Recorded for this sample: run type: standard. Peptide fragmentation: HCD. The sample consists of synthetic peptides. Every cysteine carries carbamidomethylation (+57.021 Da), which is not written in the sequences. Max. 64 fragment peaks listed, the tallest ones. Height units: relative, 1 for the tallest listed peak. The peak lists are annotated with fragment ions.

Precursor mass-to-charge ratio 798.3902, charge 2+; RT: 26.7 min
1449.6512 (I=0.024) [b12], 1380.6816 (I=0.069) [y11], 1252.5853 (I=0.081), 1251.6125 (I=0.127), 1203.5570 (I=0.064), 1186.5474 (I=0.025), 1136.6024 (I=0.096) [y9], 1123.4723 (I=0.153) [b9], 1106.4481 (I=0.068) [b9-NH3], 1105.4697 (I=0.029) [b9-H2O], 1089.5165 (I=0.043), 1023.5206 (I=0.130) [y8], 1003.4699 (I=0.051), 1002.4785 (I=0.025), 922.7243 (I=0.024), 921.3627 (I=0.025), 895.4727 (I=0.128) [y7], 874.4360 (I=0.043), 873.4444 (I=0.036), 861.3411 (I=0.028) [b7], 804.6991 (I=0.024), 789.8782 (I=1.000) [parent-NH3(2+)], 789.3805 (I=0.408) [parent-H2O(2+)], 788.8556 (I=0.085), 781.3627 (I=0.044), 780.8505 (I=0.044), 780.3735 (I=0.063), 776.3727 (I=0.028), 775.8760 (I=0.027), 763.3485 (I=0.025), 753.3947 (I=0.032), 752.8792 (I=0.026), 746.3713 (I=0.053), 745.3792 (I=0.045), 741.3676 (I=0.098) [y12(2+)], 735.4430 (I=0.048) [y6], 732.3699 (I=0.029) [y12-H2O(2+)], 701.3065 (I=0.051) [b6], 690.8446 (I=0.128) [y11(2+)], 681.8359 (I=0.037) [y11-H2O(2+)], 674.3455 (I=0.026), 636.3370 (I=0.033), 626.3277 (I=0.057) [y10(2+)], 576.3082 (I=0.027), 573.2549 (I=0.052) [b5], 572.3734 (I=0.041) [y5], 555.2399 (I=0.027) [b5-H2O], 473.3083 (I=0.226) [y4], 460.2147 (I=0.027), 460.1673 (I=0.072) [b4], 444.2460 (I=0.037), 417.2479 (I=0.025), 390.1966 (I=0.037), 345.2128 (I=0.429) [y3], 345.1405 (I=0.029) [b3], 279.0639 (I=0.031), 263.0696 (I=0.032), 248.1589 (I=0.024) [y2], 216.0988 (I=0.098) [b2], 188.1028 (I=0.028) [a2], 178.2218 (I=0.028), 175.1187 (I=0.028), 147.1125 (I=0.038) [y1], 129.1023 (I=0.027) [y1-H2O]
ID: NTEDLQCYVKPTK, 99%
Intensity explained: 73%
Bonds covered: 12 of 12
Observed mass: 1594.766 Da
Order not shown by the fragments: none